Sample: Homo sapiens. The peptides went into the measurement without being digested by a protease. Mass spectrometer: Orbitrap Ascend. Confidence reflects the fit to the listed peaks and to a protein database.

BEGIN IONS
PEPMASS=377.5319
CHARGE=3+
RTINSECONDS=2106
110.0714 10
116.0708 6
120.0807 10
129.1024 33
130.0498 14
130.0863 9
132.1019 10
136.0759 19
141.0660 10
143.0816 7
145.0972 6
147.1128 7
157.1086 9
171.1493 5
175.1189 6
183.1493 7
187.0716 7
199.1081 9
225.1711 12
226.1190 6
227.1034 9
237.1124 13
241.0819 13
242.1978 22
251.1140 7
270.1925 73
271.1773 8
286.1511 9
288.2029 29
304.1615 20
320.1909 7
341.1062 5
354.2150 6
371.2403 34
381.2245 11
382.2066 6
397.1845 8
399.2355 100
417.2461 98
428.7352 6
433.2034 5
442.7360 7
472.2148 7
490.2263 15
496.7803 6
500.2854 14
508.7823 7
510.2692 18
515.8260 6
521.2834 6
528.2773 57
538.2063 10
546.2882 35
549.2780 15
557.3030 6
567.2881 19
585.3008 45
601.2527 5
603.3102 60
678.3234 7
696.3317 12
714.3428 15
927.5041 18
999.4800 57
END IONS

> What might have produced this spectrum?
RLEEGEERL
Match probability: 99%

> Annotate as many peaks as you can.
132.1019 y1, 187.0716 internal EG, 242.1978 a2, 270.1925 b2, 271.1773 y2-NH3, 286.1511 internal ER, 288.2029 y2, 371.2403 a3, 381.2245 b3-H2O, 382.2066 b3-NH3, 399.2355 b3, 417.2461 y3, 472.2148 internal GEER, 500.2854 a4, 510.2692 b4-H2O, 528.2773 b4, 546.2882 y4, 557.3030 a5, 567.2881 b5-H2O, 585.3008 b5, 603.3102 y5, 696.3317 b6-H2O, 714.3428 b6, 999.4800 b8

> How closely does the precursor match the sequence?
Against the calculated m/z of 377.5315, the error is +1.0 ppm.

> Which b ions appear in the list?
b2, b3, b4, b5, b6 and b8.